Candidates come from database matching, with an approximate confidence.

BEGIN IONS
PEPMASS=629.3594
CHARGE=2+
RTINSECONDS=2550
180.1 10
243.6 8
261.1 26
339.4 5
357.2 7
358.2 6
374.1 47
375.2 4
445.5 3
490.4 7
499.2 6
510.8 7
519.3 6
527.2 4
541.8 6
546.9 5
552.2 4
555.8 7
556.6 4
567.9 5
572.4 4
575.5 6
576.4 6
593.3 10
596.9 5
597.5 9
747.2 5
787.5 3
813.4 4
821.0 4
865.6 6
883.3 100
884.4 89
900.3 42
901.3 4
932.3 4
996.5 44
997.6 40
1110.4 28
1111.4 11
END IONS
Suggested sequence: IM[Oxidation]IPLKTSPLQ[Deamidated] - favoured; alternatively IM[Oxidation]IPLKTSPLQ selected as M+1 - outside chance
Either deamidation, or the instrument picked a heavier isotope.
Protein's organism: Mus musculus; Neutral mass: 1256.704 Da
Assignments (best match): 261.1 b2 or y2; 358.2 y3; 374.1 b3; 375.2 b3 iso1; 555.8 b10 2+; 787.5 y7; 813.4 b7; 883.3 b8-NH3; 884.4 y8; 900.3 b8; 901.3 b8 iso1; 997.6 y9

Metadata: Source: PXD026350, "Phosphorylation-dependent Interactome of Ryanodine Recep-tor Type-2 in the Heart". The sample under study is from Mus musculus. Conditions of this sample: material: heart ventricle lysate. Digested with trypsin. Note that the data were acquired on LTQ Orbitrap Discovery with CID fragmentation. MS2 resolution: low (0.5 m/z tolerance).